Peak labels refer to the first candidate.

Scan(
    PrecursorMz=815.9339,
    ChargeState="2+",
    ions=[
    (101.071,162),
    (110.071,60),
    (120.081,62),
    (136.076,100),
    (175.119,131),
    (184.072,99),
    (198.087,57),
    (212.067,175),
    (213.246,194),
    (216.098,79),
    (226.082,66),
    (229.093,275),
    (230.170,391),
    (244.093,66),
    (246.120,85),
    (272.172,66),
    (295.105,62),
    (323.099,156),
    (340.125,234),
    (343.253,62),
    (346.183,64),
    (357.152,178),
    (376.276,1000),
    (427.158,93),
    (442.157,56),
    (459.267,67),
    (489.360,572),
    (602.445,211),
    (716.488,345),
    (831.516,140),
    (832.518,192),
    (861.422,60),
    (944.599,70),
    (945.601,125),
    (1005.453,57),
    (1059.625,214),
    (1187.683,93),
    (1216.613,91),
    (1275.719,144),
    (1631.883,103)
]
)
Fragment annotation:
y1 +K(+229.16)	376.28
y2 +I	489.36
y3 +L	602.45
y4 +N	716.49
y5 +D	831.52
y6 +L	944.60
y7 +D	1059.63
y8 +Q	1187.68
b2 +NN	229.09
b3 +Q	357.15
b2-NH3	212.07
b3-NH3	340.13
b4-NH3	427.16
QS-H2O internal	198.09
QS internal	216.10
QD internal	244.09
imm(Q)	101.07
whole tag	230.17
Best candidate: NNQSQDLDNLIK(+229.16)
Confidence: very high, 99%
Precursor error: +0.5 ppm
Bonds covered: 10 of 11
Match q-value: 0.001
Protein match: Sciellin (SCEL, O95171)
Protein positions: 521-532
Observed mass: 1629.853 Da

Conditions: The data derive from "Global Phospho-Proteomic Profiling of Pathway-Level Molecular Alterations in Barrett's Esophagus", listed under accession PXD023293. Sample species: Homo sapiens. Conditions of this sample: material: esophageal biopsy; multiplexed: Barrett's esophagus, paired adjacent normal and non-Barrett's control biopsies. Enzyme used for proteolysis: trypsin. Measurements were performed with Q Exactive HF-X as the instrument. Peaks come from MaxQuant's processed lists, in which most multiply charged fragments are given as 1+.